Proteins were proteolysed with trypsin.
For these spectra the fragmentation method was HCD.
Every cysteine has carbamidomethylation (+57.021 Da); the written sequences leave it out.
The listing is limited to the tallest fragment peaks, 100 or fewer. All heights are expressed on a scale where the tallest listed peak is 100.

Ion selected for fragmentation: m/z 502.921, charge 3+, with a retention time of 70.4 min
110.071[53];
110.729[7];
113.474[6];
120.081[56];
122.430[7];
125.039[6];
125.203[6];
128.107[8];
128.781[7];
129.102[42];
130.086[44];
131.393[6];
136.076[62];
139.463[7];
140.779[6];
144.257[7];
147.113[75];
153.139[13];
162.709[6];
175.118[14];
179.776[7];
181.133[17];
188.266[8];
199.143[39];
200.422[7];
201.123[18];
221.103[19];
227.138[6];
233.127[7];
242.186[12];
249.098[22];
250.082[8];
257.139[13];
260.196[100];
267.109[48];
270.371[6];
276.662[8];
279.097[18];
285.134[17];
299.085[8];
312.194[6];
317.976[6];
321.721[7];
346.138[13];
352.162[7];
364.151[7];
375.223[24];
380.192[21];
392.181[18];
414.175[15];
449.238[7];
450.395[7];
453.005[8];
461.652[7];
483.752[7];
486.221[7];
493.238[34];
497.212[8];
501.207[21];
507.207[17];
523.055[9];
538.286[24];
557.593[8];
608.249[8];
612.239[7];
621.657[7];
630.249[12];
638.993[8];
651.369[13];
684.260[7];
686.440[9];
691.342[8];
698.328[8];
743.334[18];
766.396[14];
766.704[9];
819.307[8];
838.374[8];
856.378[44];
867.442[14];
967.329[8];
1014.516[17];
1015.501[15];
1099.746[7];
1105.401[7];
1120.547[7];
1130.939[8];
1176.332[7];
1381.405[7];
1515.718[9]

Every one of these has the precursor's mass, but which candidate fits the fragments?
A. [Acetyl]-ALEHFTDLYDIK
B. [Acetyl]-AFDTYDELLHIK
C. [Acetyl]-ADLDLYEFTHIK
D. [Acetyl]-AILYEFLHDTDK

A: [Acetyl]-ALEHFTDLYDIK. The number of matched b and y ions is 11 for A, 2 for B, 2 for C and 2 for D.

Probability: 99%
Peak identities: 110.07 is Imm-H, 120.08 is Imm-F, 129.10 is y1-H2O, 130.09 is y1-NH3, 136.08 is Imm-Y, 147.11 is y1, 199.14 is a2, 227.14 is b2, 242.19 is y2-H2O, 249.10 is int EH-H2O, 257.14 is int HF-CO, 260.20 is y2, 267.11 is int EH, 279.10 is int YD, 285.13 is int HF, 346.14 is int FTD-H2O, 364.15 is int FTD, 375.22 is y3, 380.19 is int LEH, 392.18 is int DLY, 414.18 is int EHF, 493.24 is b4, 501.21 is int HFTD, 507.21 is int DLYD, 538.29 is y4, 651.37 is y5, 766.40 is y6, 838.37 is b7-H2O, 856.38 is b7, 867.44 is y7, 1014.52 is y8